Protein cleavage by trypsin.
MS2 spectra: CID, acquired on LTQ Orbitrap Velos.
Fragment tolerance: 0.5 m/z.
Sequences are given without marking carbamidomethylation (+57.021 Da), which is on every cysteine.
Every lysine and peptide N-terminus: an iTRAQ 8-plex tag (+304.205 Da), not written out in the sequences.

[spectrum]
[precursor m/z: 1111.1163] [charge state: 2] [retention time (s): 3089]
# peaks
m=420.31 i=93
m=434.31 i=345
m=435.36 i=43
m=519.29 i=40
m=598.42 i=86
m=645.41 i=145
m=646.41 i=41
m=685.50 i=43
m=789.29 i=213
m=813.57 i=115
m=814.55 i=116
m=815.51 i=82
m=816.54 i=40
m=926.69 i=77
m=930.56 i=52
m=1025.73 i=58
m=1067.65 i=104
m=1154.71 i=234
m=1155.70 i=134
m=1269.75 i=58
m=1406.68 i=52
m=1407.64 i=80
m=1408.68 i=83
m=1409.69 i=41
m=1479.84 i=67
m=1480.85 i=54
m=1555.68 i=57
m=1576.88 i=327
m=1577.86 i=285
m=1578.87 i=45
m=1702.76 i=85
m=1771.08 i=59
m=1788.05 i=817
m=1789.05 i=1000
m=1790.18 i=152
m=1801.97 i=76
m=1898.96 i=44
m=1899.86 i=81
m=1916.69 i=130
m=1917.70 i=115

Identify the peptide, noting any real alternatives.
EPNPPIDEVINTPGVVAR
ID confidence: 90%

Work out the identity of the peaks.
| m/z | ion |
|---|---|
| 598.42 | y6+ |
| 813.57 | y8+ |
| 926.69 | y9+ |
| 1025.73 | y10+ |
| 1154.71 | y11+ |
| 1269.75 | y12+ |
| 1479.84 | y14+ |
| 1576.88 | y15+ |
| 789.29 | y15++ |
| 1788.05 | y17+ |
| 434.31 | b1+ |
| 645.41 | b3+ |
| 1067.65 | b7+ |
| 1408.68 | b10+ |
| 1771.08 | y17-NH3+ |
| 435.36 | b1+ M+1 |
| 646.41 | b3+ M+1 |
| 1155.70 | y11+ M+1 |
| 1409.69 | b10+ M+1 |
| 1480.85 | y14+ M+1 |
| 1577.86 | y15+ M+1 |
| 1789.05 | y17+ M+1 |